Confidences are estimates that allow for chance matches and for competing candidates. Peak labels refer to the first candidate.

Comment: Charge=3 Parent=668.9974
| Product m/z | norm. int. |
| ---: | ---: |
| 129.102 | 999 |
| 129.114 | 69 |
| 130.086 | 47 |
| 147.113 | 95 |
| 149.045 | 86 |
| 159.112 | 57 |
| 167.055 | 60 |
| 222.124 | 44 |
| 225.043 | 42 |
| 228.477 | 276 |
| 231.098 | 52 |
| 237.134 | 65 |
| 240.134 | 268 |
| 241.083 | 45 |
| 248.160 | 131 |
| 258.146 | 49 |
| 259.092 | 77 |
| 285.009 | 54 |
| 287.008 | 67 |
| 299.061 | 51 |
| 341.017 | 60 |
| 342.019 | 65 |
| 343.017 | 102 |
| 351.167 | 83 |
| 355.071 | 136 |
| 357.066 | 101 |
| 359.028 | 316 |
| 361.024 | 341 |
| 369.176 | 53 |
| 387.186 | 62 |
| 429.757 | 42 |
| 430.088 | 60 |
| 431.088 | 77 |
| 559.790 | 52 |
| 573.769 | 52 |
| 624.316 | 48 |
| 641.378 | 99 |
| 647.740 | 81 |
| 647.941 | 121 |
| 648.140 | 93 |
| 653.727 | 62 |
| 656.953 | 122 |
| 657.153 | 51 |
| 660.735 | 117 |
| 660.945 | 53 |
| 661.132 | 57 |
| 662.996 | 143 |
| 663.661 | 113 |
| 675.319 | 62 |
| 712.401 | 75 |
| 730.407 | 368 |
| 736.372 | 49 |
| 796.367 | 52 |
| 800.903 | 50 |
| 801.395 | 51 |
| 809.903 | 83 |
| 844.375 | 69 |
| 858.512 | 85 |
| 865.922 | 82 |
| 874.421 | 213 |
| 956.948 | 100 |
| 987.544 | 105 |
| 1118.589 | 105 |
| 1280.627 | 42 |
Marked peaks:
ion	m/z
y1	147.113
y2	248.160
y6	730.407
y7	858.512
y7^2+	429.757
y8	987.544
y9	1118.589
y9^2+	559.790
y13^2+	809.903
y14^2+	874.421
b2	258.146
b3	387.186
y1-H2O	129.102
y1-NH3	130.086
y6-H2O	712.401
y12-H2O^2+	736.372
y13-H2O^2+	800.903
y13-NH3^2+	801.395
y14-NH3^2+	865.922
b2-H2O	240.134
b3-H2O	369.176
p-H2O^3+	662.996
Top hit: EKEEEELMEKPQKETK (confidence 0.99)
Chemical formula: C84H141N21O33S
Monoisotopic mass: 2003.9721 Da
Share of listed intensity explained: 46%
Protein: Protein Red (IK, Q13123)
Position in protein: 182-197
Taxon: Homo sapiens
Observed mass: 2003.970 Da
Order not shown by the fragments: E1-K2, E4-L7, P11-E14

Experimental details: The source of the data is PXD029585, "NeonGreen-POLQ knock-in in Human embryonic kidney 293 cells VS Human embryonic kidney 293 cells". Material from Homo sapiens was analysed. Sample conditions: strain: HEK-293T; material: nuclear extract; extract: mNeonGreen-Trap immunoprecipitation. The proteins had been digested by trypsin. Measured on Orbitrap Exploris 480 (HCD).